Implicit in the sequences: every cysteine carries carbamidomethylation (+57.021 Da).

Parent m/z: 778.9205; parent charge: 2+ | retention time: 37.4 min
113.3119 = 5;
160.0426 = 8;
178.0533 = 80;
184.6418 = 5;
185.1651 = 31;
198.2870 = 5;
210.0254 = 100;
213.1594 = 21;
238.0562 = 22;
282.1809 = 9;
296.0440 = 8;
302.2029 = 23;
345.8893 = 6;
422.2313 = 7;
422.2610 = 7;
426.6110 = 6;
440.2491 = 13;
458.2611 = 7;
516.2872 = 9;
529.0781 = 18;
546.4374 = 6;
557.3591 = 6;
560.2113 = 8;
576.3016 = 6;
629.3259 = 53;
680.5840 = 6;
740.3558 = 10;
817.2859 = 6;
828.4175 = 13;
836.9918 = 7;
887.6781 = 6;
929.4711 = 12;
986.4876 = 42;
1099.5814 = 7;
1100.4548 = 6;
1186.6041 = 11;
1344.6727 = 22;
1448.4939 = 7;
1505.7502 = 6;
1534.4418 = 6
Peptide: VISASLGTAQPQQEK
Conf.: 99%
Close rivals: -
Modifications: none | Molecular formula: C66H113N19O24 | Precursor error: +3.8 ppm | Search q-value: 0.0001 | From protein: BRD4-interacting chromatin-remodeling complex-associated protein-like (BICRAL, Q6AI39) | Residues: 656-670 | Taxon: Homo sapiens | Precursor neutral mass: 1555.826 Da
Fragment annotation: 185.1651 -> a2, 213.1594 -> b2, 282.1809 -> b3-H2O, 440.2491 -> b5-H2O, 458.2611 -> b5, 629.3259 -> y5, 740.3558 -> y6-NH3, 828.4175 -> y7, 929.4711 -> y8, 986.4876 -> y9, 1099.5814 -> y10, 1186.6041 -> y11, 1344.6727 -> y13

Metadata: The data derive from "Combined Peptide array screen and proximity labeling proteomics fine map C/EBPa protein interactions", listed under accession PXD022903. Taxonomy: Homo sapiens. Sample conditions: strain: NB4; material: cells; extract: neutravidin pulldown of biotinylated proteins; method: BioID, label-free DDA, Q Exactive HF-X. Digestion: trypsin. For these spectra the fragmentation method was HCD.